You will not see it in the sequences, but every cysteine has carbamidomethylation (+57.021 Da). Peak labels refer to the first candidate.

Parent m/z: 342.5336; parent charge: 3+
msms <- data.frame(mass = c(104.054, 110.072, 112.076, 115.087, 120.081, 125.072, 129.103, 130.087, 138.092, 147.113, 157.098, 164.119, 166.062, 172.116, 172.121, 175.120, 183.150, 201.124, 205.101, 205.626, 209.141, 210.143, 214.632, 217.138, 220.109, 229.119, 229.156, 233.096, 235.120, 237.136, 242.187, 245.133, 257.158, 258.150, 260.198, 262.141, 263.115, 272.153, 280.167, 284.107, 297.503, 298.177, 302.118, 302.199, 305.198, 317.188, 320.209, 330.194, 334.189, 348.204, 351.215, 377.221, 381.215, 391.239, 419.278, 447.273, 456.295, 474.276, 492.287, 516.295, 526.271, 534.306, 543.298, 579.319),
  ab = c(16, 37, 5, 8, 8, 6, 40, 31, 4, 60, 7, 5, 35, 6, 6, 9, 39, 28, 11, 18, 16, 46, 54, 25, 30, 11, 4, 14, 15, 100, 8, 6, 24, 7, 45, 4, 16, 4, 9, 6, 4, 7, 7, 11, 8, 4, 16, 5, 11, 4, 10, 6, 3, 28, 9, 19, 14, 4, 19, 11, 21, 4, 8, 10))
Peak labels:
147.113 → y1 +K
260.198 → y2 +I
391.239 → y3 +M
492.287 → y4 +T
579.319 → y5 +S
237.136 → b2 +VH
334.189 → b3 +P
447.273 → b4 +I
534.306 → b5 +S
129.103 → y1-18
130.087 → y1-17
242.187 → y2-18
474.276 → y4-18
516.295 → b5-18
209.141 → a2
419.278 → a4
280.167 → internal PIS-18
298.177 → internal PIS
348.204 → internal HPI
104.054 → Imm-M
110.072 → Imm-H
Suggested sequence: VHPISTMIK (confident)
Intensity explained: 46% | Residues the ladder does not order: V1-H2

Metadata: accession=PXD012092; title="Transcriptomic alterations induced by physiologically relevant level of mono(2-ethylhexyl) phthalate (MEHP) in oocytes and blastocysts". Material from Bos taurus was analysed. Sample conditions: material: in vitro matured oocytes (pool of 200). The digest was prepared with trypsin. MS/MS acquired on Q Exactive.